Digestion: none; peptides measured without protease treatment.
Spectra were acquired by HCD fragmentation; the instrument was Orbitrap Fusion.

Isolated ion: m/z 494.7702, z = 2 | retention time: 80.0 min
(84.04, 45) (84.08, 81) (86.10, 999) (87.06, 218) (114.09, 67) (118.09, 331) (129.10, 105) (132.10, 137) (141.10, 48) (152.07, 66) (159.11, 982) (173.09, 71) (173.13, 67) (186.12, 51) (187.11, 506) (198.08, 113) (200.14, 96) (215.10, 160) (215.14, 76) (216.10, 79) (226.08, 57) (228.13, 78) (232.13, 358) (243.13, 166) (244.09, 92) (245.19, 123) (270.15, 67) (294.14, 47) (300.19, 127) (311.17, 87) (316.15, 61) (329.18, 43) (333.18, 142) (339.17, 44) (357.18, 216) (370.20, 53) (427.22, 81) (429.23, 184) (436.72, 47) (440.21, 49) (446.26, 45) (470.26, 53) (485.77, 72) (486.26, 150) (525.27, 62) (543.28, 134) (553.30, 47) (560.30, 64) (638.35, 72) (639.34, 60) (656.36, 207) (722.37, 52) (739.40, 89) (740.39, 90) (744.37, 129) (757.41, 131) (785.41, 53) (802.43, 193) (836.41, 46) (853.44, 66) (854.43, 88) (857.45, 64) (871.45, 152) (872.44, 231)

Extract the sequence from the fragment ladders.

The 2+ precursor ion, m/z 494.7702, has neutral mass 987.526 Da.

y-ion series, C-terminus onward, starting at 19.018 (water plus a proton):
y1 118.09: +99.07 = V
y2 232.13: +114.04 = N
y3 333.18: +101.05 = T
y4 446.26: +113.08 = L/I
y5 560.30: +114.04 = N
y7 802.43: +242.13 = maybe E + L/I, or K + N; order not shown
Spacing between the final y ion and MH+: 186.10 = maybe S + V; order not shown

b series (read from the N-terminus; start 1.007, a proton):
b2 187.11: +186.10 = maybe S + V; order not shown
b3 300.19: +113.08 = L/I
b4 429.23: +129.04 = E
b5 543.28: +114.05 = N
b6 656.36: +113.08 = L/I
b7 757.41: +101.05 = T
b8 871.45: +114.04 = N
Delta mass, final b ion to full peptide (MH+ minus water): 99.07 = V

Reading, N- to C-terminus: [gap 186.10]LENLTNV (unresolved stretches are given as masses). Each L may be isoleucine.

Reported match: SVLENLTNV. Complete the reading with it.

The gap of 186.10 is SV, calculated 186.100.
Peptide mass: 987.524 Da (calculated).

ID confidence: firm, 99%
Fragment ions: 84.04: imm(E-18) | 86.10: imm(L/I) | 87.06: imm(N) | 118.09: y1 | 159.11: a2 | 187.11: b2 | 200.14: int NL-28 | 215.10: y2-17 | 215.14: int LT | 216.10: int TN | 226.08: int EN-18 | 228.13: int NL | 232.13: y2 | 243.13: int LE | 244.09: int EN | 300.19: b3 | 311.17: int NLT-18 | 316.15: y3-17 | 329.18: int NLT | 333.18: y3 | 339.17: int LEN-18 | 357.18: int LEN | 429.23: b4 | 446.26: y4 | 470.26: int LENL | 485.77: parent-18^2+ | 486.26: parent-17^2+ | 525.27: b5-18 | 543.28: b5 | 560.30: y5 | 638.35: b6-18 | 639.34: b6-17 | 656.36: b6 | 739.40: b7-18 | 740.39: b7-17 | 757.41: b7 | 785.41: y7-17 | 802.43: y7 | 853.44: b8-18 | 854.43: b8-17 | 871.45: b8